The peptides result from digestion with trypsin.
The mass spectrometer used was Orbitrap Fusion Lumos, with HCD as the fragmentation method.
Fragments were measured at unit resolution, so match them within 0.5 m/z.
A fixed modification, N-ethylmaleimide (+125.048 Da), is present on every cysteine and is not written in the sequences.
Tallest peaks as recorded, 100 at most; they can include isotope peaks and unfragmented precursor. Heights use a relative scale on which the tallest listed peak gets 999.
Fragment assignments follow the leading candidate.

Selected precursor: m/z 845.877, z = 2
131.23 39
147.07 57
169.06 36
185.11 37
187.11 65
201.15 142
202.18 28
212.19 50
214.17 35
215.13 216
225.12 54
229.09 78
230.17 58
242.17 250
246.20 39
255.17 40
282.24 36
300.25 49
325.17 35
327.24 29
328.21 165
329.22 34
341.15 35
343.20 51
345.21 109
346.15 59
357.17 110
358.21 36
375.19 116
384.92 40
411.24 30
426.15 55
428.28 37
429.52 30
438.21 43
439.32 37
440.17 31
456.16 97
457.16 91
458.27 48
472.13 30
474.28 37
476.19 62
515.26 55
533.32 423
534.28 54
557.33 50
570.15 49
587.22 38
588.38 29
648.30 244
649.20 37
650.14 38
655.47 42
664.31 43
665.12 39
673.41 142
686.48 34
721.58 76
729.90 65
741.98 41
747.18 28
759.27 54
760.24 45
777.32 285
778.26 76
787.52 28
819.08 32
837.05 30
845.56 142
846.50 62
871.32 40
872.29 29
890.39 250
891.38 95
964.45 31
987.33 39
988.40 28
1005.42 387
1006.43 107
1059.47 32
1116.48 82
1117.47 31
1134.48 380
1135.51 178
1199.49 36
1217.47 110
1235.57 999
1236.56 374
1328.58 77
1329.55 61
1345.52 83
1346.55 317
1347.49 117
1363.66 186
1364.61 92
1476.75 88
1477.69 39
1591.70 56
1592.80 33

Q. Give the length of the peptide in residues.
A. 14 amino acid residues.

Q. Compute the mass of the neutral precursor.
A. A neutral mass of 1689.739 Da follows from (m/z − 1.00728) × 2.

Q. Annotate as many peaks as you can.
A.
147.07: y1
375.19: y2
476.19: y3
533.32: y4
648.30: y5
777.32: y6
890.39: y7
1005.42: y8
1134.48: y9
1235.57: y10
1363.66: y11
1476.75: y12
1591.70: y13
215.13: b2
328.21: b3
456.16: b4
557.33: b5
686.48: b6
357.17: y2-H2O
515.26: y4-H2O
759.27: y6-H2O
987.33: y8-H2O
1116.48: y9-H2O
1217.47: y10-H2O
1345.52: y11-H2O
1346.55: y11-NH3
673.41: y11-H2O²⁺
438.21: b4-H2O
187.11: a2
300.25: a3
428.28: a4
534.28: y4 13C
649.20: y5 13C
778.26: y6 13C
891.38: y7 13C
1006.43: y8 13C
1135.51: y9 13C
1236.56: y10 13C
1347.49: y11-NH3 13C
1364.61: y11 13C
1477.69: y12 13C
1592.80: y13 13C

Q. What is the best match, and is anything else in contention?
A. VDIQTEDLEDGTCK (0.99)

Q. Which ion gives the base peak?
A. At m/z 1235.57 the ion is y10, which denotes the last 10 residues (TEDLEDGTCK), charge 1+.